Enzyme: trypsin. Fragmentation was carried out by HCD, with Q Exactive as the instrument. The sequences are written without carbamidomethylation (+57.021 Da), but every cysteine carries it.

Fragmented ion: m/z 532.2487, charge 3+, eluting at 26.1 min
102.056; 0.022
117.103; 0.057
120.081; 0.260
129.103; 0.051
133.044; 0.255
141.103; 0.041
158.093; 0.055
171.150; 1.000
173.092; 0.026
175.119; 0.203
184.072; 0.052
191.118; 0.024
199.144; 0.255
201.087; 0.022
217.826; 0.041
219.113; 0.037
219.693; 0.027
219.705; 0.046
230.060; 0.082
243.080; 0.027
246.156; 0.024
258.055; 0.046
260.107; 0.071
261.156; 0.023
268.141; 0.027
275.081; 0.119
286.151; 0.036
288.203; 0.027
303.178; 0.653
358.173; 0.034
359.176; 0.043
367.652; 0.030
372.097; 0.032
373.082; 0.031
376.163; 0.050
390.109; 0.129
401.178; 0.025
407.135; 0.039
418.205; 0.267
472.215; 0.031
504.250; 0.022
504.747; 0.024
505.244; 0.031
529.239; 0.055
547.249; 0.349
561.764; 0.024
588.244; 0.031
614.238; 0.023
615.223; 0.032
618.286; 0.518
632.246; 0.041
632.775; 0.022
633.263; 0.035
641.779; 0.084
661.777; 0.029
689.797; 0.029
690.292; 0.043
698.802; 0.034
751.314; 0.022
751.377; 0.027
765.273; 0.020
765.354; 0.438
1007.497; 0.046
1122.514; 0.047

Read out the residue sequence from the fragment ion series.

Since the precursor at m/z 532.2487 has charge 3+, its neutral mass is 1593.724 Da.

y ions in order from the C-terminus, measured from water plus a proton (19.018):
y1 175.119: +156.101 = R
y2 246.156: +71.037 = A
y3 303.178: +57.022 = G
y4 418.205: +115.027 = D
y5 547.249: +129.044 = E
y6 618.286: +71.037 = A
y7 765.354: +147.068 = F
y(n) 1007.497: +242.143 = a gap that could be E + L/I, or K + N
y(n) 1122.514: +115.017 = D
Intact peptide (MH+) less the final y ion: 472.22 = a gap that this step does not resolve

Reading the b ions from the N-terminus, with a proton (1.007) as the start:
b2 199.144: +198.137 = a gap consistent with V + V
b3 359.176: +160.032 = C(+57.02)
b5 588.244: +229.068 = a gap that could be D + N

The complement of y 1122.514 lies 114.05 from b 359.176: N

So far the sequence reads [198.137 Da]CND[242.143 Da]FAEDGAR, with masses in place of the unread parts.

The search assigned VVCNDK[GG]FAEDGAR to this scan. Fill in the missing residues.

The gap of 198.137 is VV, calculated 198.137.
The gap of 242.143 is K[GG], calculated 242.138.
Its calculated mass is 1593.721 Da, and the precursor gives 1593.724.

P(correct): 99%
Fragment assignments:
m/z 102.056: imm(E)
m/z 120.081: imm(F)
m/z 133.044: imm(C(cam))
m/z 158.093: y1-NH3+
m/z 171.150: a2+
m/z 173.092: int. AE-CO
m/z 175.119: y1+
m/z 191.118: int. FA-CO
m/z 199.144: b2+
m/z 201.087: int. AE
m/z 219.113: int. FA
m/z 246.156: y2+
m/z 260.107: int. VC
m/z 275.081: int. CN
m/z 286.151: y3-NH3+
m/z 303.178: y3+
m/z 358.173: int. DK[GG]
m/z 359.176: b3+
m/z 390.109: int. CND
m/z 401.178: y4-NH3+
m/z 418.205: y4+
m/z 472.215: int. NDK[GG]
m/z 504.250: y8++
m/z 504.747: y8++ isotope
m/z 505.244: int. DK[GG]F
m/z 529.239: y5-H2O+
m/z 547.249: y5+
m/z 561.764: y9++
m/z 588.244: b5+
m/z 618.286: y6+
m/z 632.246: int. CNDK[GG]
m/z 689.797: y11-H2O++
m/z 690.292: y11-NH3++
m/z 698.802: y11++
m/z 765.354: y7+
m/z 1007.497: y8+
m/z 1122.514: y9+